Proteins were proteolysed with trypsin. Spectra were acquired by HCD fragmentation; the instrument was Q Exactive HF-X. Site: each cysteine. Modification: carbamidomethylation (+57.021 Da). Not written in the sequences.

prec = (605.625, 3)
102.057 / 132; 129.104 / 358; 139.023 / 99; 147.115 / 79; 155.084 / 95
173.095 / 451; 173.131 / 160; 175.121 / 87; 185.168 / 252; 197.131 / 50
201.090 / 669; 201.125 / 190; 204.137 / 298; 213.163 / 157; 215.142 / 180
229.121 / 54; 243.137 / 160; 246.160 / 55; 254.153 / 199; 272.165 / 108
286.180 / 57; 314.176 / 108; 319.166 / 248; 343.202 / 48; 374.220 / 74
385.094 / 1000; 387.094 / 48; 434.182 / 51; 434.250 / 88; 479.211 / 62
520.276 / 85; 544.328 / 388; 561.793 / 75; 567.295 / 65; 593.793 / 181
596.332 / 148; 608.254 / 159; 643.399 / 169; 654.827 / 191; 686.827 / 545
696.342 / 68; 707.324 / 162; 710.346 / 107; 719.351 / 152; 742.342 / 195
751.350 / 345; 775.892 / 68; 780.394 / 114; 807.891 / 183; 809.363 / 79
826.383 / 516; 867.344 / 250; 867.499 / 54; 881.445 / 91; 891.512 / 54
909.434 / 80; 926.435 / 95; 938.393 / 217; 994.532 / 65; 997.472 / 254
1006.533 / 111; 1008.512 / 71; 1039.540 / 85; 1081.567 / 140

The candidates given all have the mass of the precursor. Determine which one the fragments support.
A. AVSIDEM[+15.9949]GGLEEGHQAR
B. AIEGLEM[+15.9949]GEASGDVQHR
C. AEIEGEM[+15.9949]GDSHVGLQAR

C, AEIEGEM[+15.9949]GDSHVGLQAR. Tally of matched b and y ions: 4 for A, 3 for B and 14 for C.

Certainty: secure, 99%
Peak identities: imm. E = 102.057; a2 = 173.095; y1 = 175.121; b2 = 201.090; y2 = 246.160; a3 = 286.180; b3 = 314.176; y3 = 374.220; y8^2 = 434.250; y10^2 = 520.276; y5 = 544.328; y11-64^2 = 561.793; y11^2 = 593.793; y6 = 643.399; y13-64^2 = 654.827; y13^2 = 686.827; y14-64^2 = 719.351; y14-18^2 = 742.342; y14^2 = 751.350; y15-64^2 = 775.892; y15^2 = 807.891; y8 = 867.499; y10 = 1039.540